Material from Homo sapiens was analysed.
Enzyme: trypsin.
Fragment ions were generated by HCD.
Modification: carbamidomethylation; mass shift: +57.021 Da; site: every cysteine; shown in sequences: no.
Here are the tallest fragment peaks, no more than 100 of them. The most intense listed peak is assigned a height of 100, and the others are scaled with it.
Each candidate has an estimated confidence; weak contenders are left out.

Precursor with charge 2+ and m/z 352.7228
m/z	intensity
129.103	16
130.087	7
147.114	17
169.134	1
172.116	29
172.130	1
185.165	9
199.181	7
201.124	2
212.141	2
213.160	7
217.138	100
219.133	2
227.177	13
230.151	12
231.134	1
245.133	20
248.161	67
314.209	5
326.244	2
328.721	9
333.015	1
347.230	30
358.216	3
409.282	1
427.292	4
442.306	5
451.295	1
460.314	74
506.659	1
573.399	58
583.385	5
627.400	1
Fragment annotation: a2 217.138; y4 460.314; y2 248.161; y5 573.399; y3 347.230; b2 245.133; y1 147.114; y1-H2O 129.103; int LL 227.177; y2-H2O 230.151; int LV-CO 185.165; int LV 213.160; y1-NH3 130.087; int LL-CO 199.181; int LVT 314.209; y4-H2O 442.306; int LLVT 427.292; b3 358.216; int VT 201.124; int LLV 326.244; y2-NH3 231.134
First choice: MLLVTK
Conf.: 99%
PTMs: none
Formula: C32H61N7O8S
Explained intensity: 89%
Protein match: Ethanolamine-phosphate cytidylyltransferase (PCYT2, Q99447)
Species: Homo sapiens
Precursor neutral mass: 703.431 Da
Stretches of unproven order: none